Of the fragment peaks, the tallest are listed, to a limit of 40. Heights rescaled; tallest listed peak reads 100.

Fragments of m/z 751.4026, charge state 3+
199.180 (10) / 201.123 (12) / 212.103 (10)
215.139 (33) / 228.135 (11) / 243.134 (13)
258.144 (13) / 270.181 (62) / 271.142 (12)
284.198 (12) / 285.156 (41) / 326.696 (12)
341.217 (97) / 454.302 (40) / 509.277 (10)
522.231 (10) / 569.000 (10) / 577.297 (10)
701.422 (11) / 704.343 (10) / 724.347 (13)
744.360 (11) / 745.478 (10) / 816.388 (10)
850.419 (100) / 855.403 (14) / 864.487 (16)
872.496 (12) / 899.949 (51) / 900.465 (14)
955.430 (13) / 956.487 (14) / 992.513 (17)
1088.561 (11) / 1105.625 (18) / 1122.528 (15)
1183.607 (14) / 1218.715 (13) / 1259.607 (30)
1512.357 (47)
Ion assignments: 850.419: y14²⁺, 341.217: b3, 270.181: b2, 899.949: y15²⁺, 454.302: b4, 215.139: TI internal, 1259.607: y10, 1122.528: y9, 956.487: y16²⁺, 243.134: EL internal, 258.144: y2-NH3, 284.198: ALV internal, 509.277: y4
Proposed sequence: [Carbamyl]-ILALVPETIHDELQQSFQK - 90%
Modifications: carbamylation on the N-terminus; Elemental formula: C101H162N26O32; Monoisotopic mass: 2251.1848 Da; Error: +0.5 ppm; Intensity explained: 56%; Bond coverage: 7 of 18; Protein's organism: Homo sapiens; Neutral mass: 2251.186 Da; Residues whose order the peaks leave open: I1-L2, P6-I9, D11-Q15, S16-K19

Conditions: The sample is from Homo sapiens. Conditions of this sample: material: cell lysate tryptic digest; method: 1D RP UHPLC-MS/MS, 600 min gradient. Proteolytic enzyme: trypsin. The fragments were produced by HCD.